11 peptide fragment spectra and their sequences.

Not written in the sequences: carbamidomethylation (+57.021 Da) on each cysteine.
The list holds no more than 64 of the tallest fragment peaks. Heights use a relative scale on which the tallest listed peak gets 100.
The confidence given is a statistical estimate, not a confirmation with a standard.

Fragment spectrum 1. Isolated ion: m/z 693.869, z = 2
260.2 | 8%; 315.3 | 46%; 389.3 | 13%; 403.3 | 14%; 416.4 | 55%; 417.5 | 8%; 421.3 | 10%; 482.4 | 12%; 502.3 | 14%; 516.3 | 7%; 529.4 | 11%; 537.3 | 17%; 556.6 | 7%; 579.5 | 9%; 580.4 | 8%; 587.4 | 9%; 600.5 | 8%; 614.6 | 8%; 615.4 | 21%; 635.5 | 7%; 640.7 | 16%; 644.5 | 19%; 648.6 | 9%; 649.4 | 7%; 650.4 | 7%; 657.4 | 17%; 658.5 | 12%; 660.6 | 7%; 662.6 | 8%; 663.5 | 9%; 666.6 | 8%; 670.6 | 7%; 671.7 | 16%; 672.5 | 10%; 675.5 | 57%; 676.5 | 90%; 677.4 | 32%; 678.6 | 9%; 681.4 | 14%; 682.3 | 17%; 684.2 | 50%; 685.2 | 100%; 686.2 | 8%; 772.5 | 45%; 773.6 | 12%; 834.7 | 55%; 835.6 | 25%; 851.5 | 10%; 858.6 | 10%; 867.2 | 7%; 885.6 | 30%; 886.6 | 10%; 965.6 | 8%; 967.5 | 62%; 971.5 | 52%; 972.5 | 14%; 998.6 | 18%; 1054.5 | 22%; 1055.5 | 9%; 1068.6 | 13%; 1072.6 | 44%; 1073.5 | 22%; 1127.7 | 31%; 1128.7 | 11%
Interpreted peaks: 685.2 is prec-H2O 2+, 416.4 is y4, 971.5 is b8, 315.3 is y3, 772.5 is y7, 1072.6 is b9, 1127.7 is y10, 885.6 is y8, 1054.5 is b9-H2O, 1073.5 is b9 iso1, 615.4 is b5, 644.5 is y11 2+, 998.6 is y9, 657.4 is y6, 972.5 is b8 iso1, 502.3 is b4, 389.3 is b3, 773.6 is y7 iso1, 1128.7 is y10 iso1, 529.4 is y5, 886.6 is y8 iso1, 858.6 is b7, 587.4 is a5, 260.2 is b2, 417.5 is y4 iso1, 635.5 is y11-H2O 2+
Proposed peptide: VCELLDQITPAK, probability 99%
Elemental formula: C60H103N15O20S
Calculated mass: 1385.7225 Da
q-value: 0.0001

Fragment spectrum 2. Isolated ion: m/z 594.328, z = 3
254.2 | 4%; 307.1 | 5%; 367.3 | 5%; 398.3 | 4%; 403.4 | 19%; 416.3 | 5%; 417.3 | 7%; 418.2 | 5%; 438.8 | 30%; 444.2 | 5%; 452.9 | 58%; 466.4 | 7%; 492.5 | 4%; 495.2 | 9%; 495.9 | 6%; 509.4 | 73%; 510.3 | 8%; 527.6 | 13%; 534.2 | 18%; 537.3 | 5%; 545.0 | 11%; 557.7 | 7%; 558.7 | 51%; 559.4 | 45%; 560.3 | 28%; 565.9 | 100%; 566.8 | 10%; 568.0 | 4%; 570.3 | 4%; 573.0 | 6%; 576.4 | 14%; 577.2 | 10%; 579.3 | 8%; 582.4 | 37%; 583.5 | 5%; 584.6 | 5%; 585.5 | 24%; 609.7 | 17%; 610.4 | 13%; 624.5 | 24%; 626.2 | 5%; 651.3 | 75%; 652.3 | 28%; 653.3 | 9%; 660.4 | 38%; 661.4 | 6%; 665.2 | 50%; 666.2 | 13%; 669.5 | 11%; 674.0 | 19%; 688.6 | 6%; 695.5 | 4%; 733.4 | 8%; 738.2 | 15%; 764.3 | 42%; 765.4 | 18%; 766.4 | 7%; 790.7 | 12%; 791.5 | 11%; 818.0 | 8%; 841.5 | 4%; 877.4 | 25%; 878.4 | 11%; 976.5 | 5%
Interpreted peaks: 565.9 is y10 2+, 651.3 is b5, 509.4 is b9 2+, 452.9 is b8 2+, 558.7 is b10 2+, 665.2 is y5, 764.3 is y6, 652.3 is b5 iso1, 877.4 is y7, 624.5 is b11 2+, 403.4 is b7 2+, 674.0 is b12 2+, 765.4 is y6 iso1, 534.2 is y4, 738.2 is b13 2+, 666.2 is y5 iso1, 878.4 is y7 iso1, 417.3 is b3, 976.5 is y8, 307.1 is y2
Proposed peptide: FIRPHPGVLVMVQCK, probability 99%
Elemental formula: C81H133N23O18S2
Calculated mass: 1779.9640 Da
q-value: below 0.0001

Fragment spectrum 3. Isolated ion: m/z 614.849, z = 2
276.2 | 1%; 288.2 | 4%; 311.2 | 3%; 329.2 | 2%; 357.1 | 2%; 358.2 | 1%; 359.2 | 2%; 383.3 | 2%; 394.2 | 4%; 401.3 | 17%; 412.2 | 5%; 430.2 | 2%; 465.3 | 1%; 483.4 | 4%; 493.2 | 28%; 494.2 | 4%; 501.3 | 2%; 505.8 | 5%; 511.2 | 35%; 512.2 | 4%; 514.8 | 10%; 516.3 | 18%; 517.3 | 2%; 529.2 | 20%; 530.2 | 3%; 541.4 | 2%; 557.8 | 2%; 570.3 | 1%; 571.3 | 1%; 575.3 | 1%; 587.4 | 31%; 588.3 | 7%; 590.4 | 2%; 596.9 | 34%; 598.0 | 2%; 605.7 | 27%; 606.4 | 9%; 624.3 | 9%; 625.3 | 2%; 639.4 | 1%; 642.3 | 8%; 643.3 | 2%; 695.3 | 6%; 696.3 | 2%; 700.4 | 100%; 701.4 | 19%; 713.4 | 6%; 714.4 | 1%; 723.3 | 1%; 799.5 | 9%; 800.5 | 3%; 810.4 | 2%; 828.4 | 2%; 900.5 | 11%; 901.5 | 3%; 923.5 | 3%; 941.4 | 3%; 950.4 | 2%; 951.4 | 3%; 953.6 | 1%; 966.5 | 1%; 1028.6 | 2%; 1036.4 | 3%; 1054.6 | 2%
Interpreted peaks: 700.4 is y6, 511.2 is b5-H2O, 587.4 is y5, 605.7 is prec-H2O 2+, 529.2 is b5, 701.4 is y6 iso1, 516.3 is y4, 401.3 is y3, 900.5 is y8, 514.8 is y9 2+, 799.5 is y7, 624.3 is b6-H2O, 642.3 is b6, 588.3 is y5 iso1, 695.3 is b7-H2O, 713.4 is b7, 412.2 is b4-H2O, 288.2 is y2, 901.5 is y8 iso1, 941.4 is b9, 530.2 is b5 iso1, 923.5 is b9-H2O, 311.2 is b3-H2O, 517.3 is y4 iso1, 329.2 is b3, 501.3 is a5, 1054.6 is b10, 430.2 is b4, 383.3 is y3-H2O, 828.4 is b8, 643.3 is b6 iso1, 714.4 is b7 iso1
Proposed peptide: EAQTVLADLLR, probability 99%
Elemental formula: C53H93N15O18
Calculated mass: 1227.6823 Da
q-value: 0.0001

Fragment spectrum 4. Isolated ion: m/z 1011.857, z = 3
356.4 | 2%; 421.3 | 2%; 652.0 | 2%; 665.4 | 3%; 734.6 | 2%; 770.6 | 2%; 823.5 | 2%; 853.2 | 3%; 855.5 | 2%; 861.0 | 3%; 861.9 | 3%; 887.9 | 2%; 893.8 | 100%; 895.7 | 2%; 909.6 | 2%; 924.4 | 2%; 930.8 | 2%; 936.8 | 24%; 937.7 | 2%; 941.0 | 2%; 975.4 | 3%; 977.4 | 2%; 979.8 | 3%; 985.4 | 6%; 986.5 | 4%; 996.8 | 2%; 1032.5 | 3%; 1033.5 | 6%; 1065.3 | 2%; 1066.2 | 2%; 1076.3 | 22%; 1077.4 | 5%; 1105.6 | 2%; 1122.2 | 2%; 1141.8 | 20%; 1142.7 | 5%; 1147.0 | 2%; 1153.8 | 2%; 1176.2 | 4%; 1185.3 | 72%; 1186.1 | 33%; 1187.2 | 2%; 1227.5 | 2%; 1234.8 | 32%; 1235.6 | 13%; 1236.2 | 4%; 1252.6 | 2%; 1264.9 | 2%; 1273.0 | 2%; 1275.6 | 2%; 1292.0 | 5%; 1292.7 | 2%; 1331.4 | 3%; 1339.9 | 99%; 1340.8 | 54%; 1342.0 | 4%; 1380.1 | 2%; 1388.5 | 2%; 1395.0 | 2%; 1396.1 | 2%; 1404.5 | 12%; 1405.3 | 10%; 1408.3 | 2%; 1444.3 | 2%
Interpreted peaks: 893.8 is y25 3+, 1339.9 is y25 2+, 1185.3 is y22 2+, 1234.8 is y23 2+, 936.8 is y26 3+, 1076.3 is y20 2+, 1141.8 is y21 2+, 1404.5 is y26 2+, 1176.2 is y22-H2O 2+, 665.4 is b6, 1032.5 is y19 2+, 853.2 is y16 2+, 1444.3 is b27 2+, 356.4 is b3
Proposed peptide: LLEPIVSMSDMLMSLATSKPTVNEADLK, probability 90%
Elemental formula: C131H225N31O44S3
Calculated mass: 3032.5484 Da
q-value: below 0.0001

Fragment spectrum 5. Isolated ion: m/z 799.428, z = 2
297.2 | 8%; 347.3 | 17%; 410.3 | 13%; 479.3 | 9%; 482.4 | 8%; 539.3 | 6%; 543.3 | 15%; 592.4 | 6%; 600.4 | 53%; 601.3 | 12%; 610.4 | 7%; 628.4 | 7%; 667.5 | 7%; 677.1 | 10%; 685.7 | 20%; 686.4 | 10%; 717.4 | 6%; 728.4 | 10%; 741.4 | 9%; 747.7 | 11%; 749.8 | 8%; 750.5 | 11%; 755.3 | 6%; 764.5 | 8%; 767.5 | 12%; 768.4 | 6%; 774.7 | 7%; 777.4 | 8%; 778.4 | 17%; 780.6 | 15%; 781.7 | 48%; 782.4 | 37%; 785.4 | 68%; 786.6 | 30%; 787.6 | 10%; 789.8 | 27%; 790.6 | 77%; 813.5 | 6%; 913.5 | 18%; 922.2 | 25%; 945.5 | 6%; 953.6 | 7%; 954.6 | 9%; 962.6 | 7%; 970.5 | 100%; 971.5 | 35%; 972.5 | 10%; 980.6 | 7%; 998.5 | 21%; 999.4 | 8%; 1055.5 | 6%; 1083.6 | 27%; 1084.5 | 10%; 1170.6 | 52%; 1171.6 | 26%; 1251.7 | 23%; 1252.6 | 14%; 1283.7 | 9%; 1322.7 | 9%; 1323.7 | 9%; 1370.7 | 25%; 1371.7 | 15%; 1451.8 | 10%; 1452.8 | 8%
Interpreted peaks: 970.5 is y10, 790.6 is prec-H2O 2+, 785.4 is y8, 600.4 is y6, 1170.6 is y12, 971.5 is y10 iso1, 1083.6 is y11, 1171.6 is y12 iso1, 1370.7 is y14, 1251.7 is b13, 998.5 is b10, 913.5 is y9, 347.3 is y3, 1371.7 is y14 iso1, 543.3 is y5, 1252.6 is b13 iso1, 410.3 is b4-H2O, 601.3 is y6 iso1, 1451.8 is b15, 1084.5 is y11 iso1, 728.4 is y7, 1322.7 is b14, 1323.7 is b14 iso1, 1283.7 is y13, 297.2 is b3-H2O, 999.4 is b10 iso1, 1452.8 is b15 iso1, 610.4 is b6-H2O, 667.5 is b7-H2O, 980.6 is b10-H2O, 953.6 is y10-NH3, 628.4 is b6, 813.5 is b8, 1055.5 is b11
Proposed peptide: VQSISLGQGQGPVAEK, probability 99%
Elemental formula: C68H116N20O24
Calculated mass: 1596.8471 Da
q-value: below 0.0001

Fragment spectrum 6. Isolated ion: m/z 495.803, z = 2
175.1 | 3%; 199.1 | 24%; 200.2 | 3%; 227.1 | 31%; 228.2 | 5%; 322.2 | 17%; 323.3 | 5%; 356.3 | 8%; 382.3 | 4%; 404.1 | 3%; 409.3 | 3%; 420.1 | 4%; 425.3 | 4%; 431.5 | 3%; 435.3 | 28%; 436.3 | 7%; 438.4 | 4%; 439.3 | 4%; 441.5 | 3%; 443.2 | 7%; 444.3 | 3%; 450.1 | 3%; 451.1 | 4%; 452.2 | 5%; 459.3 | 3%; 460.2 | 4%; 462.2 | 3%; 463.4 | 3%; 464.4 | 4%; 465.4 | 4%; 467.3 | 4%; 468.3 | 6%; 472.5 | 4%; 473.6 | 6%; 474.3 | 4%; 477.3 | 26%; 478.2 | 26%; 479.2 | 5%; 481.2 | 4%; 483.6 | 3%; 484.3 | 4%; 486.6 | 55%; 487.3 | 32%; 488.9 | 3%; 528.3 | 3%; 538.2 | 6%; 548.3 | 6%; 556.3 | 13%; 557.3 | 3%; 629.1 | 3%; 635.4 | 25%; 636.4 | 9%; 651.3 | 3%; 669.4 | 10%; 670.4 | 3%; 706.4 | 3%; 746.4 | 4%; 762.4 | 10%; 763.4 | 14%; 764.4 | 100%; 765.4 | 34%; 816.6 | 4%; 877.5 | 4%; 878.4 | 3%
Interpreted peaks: 764.4 is y6, 486.6 is prec-H2O 2+, 765.4 is y6 iso1, 227.1 is b2, 435.3 is y3, 635.4 is y5, 199.1 is a2, 322.2 is y2, 556.3 is b5, 669.4 is b6, 636.4 is y5 iso1, 356.3 is b3, 443.2 is b4, 436.3 is y3 iso1, 548.3 is y4, 538.2 is b5-H2O, 877.5 is y7, 746.4 is y6-H2O, 816.6 is b7, 651.3 is b6-H2O, 175.1 is y1, 528.3 is a5, 557.3 is b5 iso1, 670.4 is b6 iso1
Proposed peptide: LLESLLFR, probability 99%
Elemental formula: C47H79N11O12
Calculated mass: 989.5910 Da
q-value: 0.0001

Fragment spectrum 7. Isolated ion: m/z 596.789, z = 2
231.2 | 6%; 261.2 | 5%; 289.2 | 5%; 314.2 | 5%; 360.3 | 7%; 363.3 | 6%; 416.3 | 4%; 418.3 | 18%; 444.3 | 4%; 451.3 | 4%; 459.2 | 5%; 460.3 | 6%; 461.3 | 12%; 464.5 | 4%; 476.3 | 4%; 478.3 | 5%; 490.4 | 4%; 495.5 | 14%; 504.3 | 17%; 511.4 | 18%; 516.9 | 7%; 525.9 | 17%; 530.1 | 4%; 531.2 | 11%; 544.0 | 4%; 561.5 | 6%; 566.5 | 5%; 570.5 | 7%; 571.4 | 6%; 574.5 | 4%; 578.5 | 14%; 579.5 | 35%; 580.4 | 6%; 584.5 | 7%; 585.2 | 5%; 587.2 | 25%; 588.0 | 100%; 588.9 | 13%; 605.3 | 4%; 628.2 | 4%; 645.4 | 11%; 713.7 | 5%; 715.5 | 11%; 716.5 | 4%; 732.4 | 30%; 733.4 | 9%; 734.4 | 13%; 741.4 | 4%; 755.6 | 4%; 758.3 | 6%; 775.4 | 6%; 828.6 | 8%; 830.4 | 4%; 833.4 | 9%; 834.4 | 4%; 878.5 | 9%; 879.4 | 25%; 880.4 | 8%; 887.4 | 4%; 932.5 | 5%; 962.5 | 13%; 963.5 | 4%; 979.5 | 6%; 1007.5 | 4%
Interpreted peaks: 588.0 is prec-H2O 2+, 732.4 is y6, 879.4 is y7, 418.3 is y3, 504.3 is y8 2+, 495.5 is y8-H2O 2+, 461.3 is b4, 715.5 is y6-NH3, 531.2 is y4 or b5-NH3, 645.4 is y5, 733.4 is y6 iso1, 880.4 is y7 iso1, 758.3 is b7-NH3, 775.4 is b7, 289.2 is y2, 314.2 is b3, 444.3 is b4-NH3, 1007.5 is y8, 716.5 is y6-NH3 iso1, 887.4 is b8-NH3
Proposed peptide: ANQFSNLENR, probability 99%
Elemental formula: C49H77N17O18
Calculated mass: 1191.5632 Da
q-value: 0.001

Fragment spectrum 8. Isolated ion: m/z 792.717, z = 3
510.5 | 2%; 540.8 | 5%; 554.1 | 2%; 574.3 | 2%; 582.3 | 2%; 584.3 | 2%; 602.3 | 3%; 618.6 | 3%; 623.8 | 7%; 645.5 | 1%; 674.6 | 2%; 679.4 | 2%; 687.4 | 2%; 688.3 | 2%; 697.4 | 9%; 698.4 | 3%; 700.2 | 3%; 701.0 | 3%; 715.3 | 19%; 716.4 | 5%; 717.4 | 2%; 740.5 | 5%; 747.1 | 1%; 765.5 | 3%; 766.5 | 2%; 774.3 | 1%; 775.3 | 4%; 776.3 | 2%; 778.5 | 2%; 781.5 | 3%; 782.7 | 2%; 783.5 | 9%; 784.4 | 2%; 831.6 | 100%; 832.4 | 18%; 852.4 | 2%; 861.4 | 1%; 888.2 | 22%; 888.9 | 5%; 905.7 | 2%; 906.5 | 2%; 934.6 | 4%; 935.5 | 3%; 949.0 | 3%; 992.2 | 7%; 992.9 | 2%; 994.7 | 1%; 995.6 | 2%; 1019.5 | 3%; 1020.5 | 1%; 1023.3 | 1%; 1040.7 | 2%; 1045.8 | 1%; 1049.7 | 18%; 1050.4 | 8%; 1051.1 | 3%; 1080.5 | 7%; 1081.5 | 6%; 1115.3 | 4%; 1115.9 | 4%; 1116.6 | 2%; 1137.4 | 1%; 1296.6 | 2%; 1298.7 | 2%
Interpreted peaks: 831.6 is y15 2+, 888.2 is y16 2+, 715.3 is b8, 697.4 is b15 2+ or b8-H2O, 540.8 is y9 2+, 716.4 is b8 iso1, 765.5 is y6, 602.3 is b7, 949.0 is b20 2+, 584.3 is b7-H2O, 1296.6 is b14, 766.5 is y6 iso1
Proposed peptide: ESATGGVIPGCGPLPMSDGLFWK, probability 90%
Elemental formula: C106H162N26O32S2
Calculated mass: 2375.1290 Da
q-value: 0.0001

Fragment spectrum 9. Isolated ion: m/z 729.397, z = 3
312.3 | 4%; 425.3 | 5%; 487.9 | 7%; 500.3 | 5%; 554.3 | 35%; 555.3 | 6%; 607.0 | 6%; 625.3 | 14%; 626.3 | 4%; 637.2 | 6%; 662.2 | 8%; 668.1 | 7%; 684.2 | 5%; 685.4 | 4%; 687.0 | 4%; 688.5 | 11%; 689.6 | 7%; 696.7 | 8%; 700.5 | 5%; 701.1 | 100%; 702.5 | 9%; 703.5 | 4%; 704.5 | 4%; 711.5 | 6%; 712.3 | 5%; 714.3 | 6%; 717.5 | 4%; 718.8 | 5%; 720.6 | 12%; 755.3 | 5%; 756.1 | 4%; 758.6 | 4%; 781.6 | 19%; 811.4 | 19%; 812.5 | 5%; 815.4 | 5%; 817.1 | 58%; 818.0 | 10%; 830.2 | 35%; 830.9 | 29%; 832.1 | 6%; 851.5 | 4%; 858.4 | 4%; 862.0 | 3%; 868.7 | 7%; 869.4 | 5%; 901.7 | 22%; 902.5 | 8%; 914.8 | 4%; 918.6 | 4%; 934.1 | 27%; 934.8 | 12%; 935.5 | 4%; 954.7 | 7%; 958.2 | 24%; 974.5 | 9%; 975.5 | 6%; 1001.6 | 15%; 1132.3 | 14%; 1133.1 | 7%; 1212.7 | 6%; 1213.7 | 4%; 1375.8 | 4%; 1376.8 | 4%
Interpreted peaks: 817.1 is b15 2+, 554.3 is y5, 958.2 is b18 2+, 811.4 is y7, 781.6 is b14 2+, 1001.6 is y18 2+, 625.3 is y6, 688.5 is b13 2+, 702.5 is b7, 974.5 is y8, 487.9 is y8 2+, 975.5 is y8 iso1, 555.3 is y5 iso1, 1212.7 is b12, 607.0 is b12 2+, 812.5 is y7 iso1, 815.4 is b8, 703.5 is b7 iso1, 1375.8 is b13, 1213.7 is b12 iso1, 1376.8 is b13 iso1, 626.3 is y6 iso1
Proposed peptide: IAPYASVIINGIYWAPNAPR, probability 90%
Elemental formula: C104H156N26O26
Calculated mass: 2185.1684 Da
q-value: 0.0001

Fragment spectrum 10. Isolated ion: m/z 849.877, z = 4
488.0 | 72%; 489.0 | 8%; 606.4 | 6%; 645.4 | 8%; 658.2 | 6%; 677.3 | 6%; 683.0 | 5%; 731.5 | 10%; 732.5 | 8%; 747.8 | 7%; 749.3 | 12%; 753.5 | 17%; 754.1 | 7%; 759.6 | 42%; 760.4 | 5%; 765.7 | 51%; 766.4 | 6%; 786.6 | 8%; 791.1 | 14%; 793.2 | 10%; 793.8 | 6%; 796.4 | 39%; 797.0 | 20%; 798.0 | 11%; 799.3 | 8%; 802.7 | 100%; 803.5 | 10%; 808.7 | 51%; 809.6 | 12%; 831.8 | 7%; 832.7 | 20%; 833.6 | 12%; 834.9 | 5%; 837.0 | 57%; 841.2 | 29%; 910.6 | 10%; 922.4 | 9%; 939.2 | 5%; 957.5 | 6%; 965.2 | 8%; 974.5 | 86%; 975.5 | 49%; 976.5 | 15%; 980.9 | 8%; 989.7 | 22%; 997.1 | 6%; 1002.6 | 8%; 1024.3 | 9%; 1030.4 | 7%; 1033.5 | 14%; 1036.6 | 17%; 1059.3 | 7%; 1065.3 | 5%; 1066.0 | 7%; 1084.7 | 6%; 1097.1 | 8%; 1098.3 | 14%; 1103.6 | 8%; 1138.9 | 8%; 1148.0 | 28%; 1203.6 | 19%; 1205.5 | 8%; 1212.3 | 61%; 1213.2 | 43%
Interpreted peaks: 974.5 is y9, 488.0 is y9 2+, 1212.3 is b22 2+, 808.7 is b22 3+, 765.7 is b21 3+, 975.5 is y9 iso1, 989.7 is b18 2+, 749.3 is y7, 731.5 is b13 2+ or y7-H2O, 910.6 is b16 2+, 1002.6 is b27 3+, 1097.1 is b20 2+, 645.4 is b11 2+, 1103.6 is y10, 957.5 is y9-NH3
Proposed peptide: EGTYTEKHEVDTAQETGTSQTEPQNENTSGK, probability 90%
Elemental formula: C137H214N40O61
Calculated mass: 3395.4873 Da
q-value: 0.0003

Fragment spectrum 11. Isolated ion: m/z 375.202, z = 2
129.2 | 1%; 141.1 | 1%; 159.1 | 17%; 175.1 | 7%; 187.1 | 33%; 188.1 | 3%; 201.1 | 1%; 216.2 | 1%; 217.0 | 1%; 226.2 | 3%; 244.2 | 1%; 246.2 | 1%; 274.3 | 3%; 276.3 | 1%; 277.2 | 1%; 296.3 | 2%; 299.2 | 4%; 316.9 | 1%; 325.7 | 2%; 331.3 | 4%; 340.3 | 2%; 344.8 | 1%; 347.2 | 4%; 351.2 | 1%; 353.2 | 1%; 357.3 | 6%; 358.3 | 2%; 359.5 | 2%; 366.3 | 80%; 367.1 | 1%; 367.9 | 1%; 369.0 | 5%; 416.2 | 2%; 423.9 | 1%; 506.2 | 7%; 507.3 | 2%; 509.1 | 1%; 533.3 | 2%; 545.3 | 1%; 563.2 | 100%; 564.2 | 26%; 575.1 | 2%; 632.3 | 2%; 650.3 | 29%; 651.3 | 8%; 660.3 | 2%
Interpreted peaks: 563.2 is y5, 366.3 is prec-H2O 2+, 187.1 is b2, 650.3 is y6, 564.2 is y5 iso1, 159.1 is a2, 651.3 is y6 iso1, 175.1 is y1, 506.2 is y4, 347.2 is a4, 226.2 is b3-H2O, 274.3 is y2, 325.7 is y6 2+, 507.3 is y4 iso1
Proposed peptide: VSGMTVR, probability 99%
Elemental formula: C30H56N10O10S
Calculated mass: 748.3902 Da
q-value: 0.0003

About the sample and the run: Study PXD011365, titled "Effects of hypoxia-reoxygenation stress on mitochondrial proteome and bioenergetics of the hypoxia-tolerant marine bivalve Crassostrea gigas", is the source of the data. The sample was taken from Magallana gigas. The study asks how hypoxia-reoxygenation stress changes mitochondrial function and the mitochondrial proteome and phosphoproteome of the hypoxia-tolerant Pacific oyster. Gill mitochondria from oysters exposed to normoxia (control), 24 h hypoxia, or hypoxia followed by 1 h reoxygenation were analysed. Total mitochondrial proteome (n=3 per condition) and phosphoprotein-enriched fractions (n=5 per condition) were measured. For digestion, trypsin was used. Fragment masses are of low resolution, good to about 0.5 m/z.